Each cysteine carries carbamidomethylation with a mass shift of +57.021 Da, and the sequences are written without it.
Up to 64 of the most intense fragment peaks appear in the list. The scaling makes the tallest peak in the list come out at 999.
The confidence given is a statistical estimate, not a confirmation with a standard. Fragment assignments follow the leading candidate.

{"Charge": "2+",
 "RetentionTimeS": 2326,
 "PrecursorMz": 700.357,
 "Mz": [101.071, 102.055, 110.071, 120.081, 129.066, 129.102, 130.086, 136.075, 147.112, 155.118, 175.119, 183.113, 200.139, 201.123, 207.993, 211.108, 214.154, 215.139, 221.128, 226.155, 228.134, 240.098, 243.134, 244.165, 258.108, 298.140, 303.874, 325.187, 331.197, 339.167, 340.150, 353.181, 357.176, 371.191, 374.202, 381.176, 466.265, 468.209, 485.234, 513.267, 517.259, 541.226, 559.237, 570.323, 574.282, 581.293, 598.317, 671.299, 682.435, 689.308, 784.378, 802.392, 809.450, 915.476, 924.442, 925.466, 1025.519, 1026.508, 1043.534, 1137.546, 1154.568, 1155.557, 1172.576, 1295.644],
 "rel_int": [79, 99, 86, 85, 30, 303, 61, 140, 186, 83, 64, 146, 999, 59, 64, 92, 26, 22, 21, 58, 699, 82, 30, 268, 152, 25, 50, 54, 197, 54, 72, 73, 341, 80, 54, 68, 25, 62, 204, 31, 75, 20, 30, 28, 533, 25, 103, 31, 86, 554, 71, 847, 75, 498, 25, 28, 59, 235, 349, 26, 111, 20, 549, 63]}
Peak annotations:
* 147.112 = y1
* 244.165 = y2
* 331.197 = y3
* 517.259 = y5
* 574.282 = y6
* 689.308 = y7
* 802.392 = y8
* 915.476 = y9
* 1043.534 = y10
* 1172.576 = y11
* 228.134 = b2
* 357.176 = b3
* 485.234 = b4
* 598.317 = b5
* 129.102 = y1-H2O
* 130.086 = y1-NH3
* 226.155 = y2-H2O
* 671.299 = y7-H2O
* 784.378 = y8-H2O
* 1025.519 = y10-H2O
* 1026.508 = y10-NH3
* 513.267 = y10-H2O++
* 1154.568 = y11-H2O
* 1155.557 = y11-NH3
* 211.108 = b2-NH3
* 339.167 = b3-H2O
* 340.150 = b3-NH3
* 468.209 = b4-NH3
* 581.293 = b5-NH3
* 200.139 = a2
* 570.323 = a5
* 215.139 = int(LE-CO)
* 240.098 = int(EQ-H2O)
* 243.134 = int(LE)
* 258.108 = int(EQ)
* 353.181 = int(LEQ-H2O)
* 371.191 = int(LEQ)
* 101.071 = imm(Q)
* 102.055 = imm(E)
Shortlist:
1. NLEQILN[Deamidated]GGESPK: high
Modified residues: deamidation on N7 | Molecular formula: C59H98N16O23 | Backbone bonds with an ion: 10 of 12 | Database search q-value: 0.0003 | Taxon: Homo sapiens | Precursor neutral mass: 1398.699 Da | Order not fixed by the main ion series: N1-L2, G9-E10

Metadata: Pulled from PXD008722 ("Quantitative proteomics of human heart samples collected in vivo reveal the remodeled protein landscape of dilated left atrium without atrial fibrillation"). The biological material was derived from Homo sapiens. Recorded for this sample: material: right atrium biopsy; clinical group: mitral valve regurgitation; fraction: 8. Digestion was done with trypsin. Setup: Q Exactive, HCD.